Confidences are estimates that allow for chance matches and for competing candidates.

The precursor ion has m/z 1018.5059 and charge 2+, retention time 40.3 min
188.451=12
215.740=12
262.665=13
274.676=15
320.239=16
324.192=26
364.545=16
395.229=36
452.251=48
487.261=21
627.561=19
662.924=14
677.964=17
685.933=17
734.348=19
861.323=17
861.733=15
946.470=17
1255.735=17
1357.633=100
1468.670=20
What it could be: {"[Gln->pyro-Glu]-QVLAGVQPEDASGSVQGPTGR": "90%"}
Modifications: cyclisation to pyroglutamate on the N-terminus
Calculated monoisotopic mass: 2034.9970 Da
Error: +0.1 ppm
Matched intensity: 56%
Cleavages seen: 5 of 20
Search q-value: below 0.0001
Source protein: AMP-dependent synthetase/ligase domain-containing protein (CTHT_0028540, G0S7R4)
Measured neutral mass: 2034.997 Da
Peak assignments:
ion	m/z
b3	324.192
b4	395.229
b5	452.251
y5	487.261
y15-H2O++	734.348
y14	1357.633
y15-NH3	1468.670

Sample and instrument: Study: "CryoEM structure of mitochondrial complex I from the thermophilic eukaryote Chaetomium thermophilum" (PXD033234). This one is from Thermochaetoides thermophila. Conditions of this sample: material: purified mitochondrial complex I. The peptides come from proteins digested with trypsin. Peptides were fragmented with HCD and the spectra were recorded on Orbitrap Fusion Lumos.